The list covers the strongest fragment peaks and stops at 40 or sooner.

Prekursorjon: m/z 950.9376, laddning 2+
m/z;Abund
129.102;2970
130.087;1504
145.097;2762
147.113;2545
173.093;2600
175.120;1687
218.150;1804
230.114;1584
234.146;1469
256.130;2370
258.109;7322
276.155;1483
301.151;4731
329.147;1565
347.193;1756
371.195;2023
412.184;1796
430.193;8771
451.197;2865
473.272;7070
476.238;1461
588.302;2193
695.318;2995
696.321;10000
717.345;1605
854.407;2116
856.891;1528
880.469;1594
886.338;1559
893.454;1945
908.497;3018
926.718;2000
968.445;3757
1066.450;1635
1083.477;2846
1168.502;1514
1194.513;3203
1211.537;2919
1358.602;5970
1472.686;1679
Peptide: TAQEIFQDNHEDGPTAK [very strong, 99%]
Formula: C80H121N23O31; Mass error: +0.4 ppm; Backbone bonds with an ion: 13 of 16; Source protein: X-ray repair cross-complementing protein 5 (XRCC5, P13010); Position in protein: 549-565; Organism: Homo sapiens; Precursor neutral mass: 1899.861 Da; Stretches of unproven order: T1-A2, G13-T15
Marked peaks:
147.113 y1
218.150 y2
473.272 y5
588.302 y6
717.345 y7
854.407 y8
968.445 y9
1083.477 y10
1211.537 y11
1358.602 y12
173.093 b2
301.151 b3
430.193 b4
129.102 y1-H2O
130.087 y1-NH3
1066.450 y10-NH3
1194.513 y11-NH3
412.184 b4-H2O
145.097 a2
230.114 QE-CO internal
256.130 GPT internal
258.109 QE internal
329.147 AQE internal
371.195 QEI internal

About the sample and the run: The sample is from Homo sapiens. MS/MS fragmentation: HCD.